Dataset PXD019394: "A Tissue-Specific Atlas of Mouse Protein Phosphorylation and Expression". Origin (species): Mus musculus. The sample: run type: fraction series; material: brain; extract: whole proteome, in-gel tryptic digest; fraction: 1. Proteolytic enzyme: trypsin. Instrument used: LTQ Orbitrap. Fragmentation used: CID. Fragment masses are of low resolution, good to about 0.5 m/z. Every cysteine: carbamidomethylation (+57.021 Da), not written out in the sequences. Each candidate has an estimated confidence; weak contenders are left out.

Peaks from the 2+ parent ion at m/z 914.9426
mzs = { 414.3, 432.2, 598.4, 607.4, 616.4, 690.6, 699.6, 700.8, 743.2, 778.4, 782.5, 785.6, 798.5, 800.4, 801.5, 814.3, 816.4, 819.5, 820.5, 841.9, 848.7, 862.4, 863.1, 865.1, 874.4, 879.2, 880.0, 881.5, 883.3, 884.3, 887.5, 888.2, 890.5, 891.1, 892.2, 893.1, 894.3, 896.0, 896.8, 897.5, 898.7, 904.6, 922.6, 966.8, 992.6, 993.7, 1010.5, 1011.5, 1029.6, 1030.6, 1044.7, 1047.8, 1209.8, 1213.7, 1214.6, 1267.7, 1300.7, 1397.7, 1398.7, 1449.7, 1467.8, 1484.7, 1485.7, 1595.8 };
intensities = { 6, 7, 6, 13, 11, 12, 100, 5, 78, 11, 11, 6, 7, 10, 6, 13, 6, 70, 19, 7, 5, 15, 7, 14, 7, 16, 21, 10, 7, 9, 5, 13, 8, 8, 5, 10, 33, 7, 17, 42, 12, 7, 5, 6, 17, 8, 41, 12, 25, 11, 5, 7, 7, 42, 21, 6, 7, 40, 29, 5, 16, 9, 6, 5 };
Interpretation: DSAASPSPSPLPCTVQSK - firm, 99%
Monoisotopic mass: 1827.8673 Da
Precursor error: +1.8 ppm
Backbone bonds with an ion: 10 of 17
Ion assignments: b5-H2O = 414.3, b5 = 432.2, y11^2 = 607.4, b7 = 616.4, y13-H2O^2 = 690.6, y13^2 = 699.6, y14^2 = 743.2, y15^2 = 778.4, b9-H2O = 782.5, b9 = 800.4, y7 = 819.5, y7 13C = 820.5, b10 = 897.5, b10 13C = 898.7, b11-H2O = 992.6, b11-H2O 13C = 993.7, b11 = 1010.5, y9 = 1029.6, y9 13C = 1030.6, y11 = 1213.7, y11 13C = 1214.6, b13 = 1267.7, y12 = 1300.7, y13 = 1397.7, y13 13C = 1398.7, b15-H2O = 1449.7, b15 or y14-NH3 = 1467.8, y14 = 1484.7, y14 13C = 1485.7, b16 = 1595.8